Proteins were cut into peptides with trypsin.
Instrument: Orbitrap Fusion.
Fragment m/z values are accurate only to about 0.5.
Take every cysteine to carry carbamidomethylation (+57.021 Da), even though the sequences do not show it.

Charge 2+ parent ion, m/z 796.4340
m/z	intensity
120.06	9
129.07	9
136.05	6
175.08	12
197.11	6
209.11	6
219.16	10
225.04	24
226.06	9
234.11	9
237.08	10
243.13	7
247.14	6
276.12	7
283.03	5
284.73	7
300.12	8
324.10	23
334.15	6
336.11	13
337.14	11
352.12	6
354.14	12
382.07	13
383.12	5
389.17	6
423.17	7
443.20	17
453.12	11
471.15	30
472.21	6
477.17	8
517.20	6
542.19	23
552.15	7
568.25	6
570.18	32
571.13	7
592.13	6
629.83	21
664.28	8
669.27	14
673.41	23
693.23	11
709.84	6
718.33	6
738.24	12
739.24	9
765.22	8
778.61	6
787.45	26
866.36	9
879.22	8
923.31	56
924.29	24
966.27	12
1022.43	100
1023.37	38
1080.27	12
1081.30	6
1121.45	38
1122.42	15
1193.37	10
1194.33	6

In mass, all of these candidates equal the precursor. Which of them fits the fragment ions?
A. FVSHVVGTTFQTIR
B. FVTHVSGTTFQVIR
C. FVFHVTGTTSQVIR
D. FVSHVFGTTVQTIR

A, sequence FVSHVVGTTFQTIR. Matching the b and y ions to the spectrum gives 17 for A, 4 for B, 4 for C and 12 for D.

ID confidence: 0.99
Identified fragments: 1022.43 y9, 923.31 y8, 1121.45 y10, 1023.37 y9 13C, 570.18 b5, 471.15 b4, 787.45 precursor-18^2, 924.29 y8 13C, 673.41 y12^2, 542.19 a5, 629.83 y11^2, 443.20 a4, 1122.42 y10 13C, 669.27 b6, 175.08 y1, 453.12 b4-18, 219.16 a2, 866.36 y7, 765.22 y6, 664.28 y5, 571.13 b5 13C, 552.15 b5-18, 517.20 y4, 389.17 y3, 472.21 b4 13C, 334.15 b3, 247.14 b2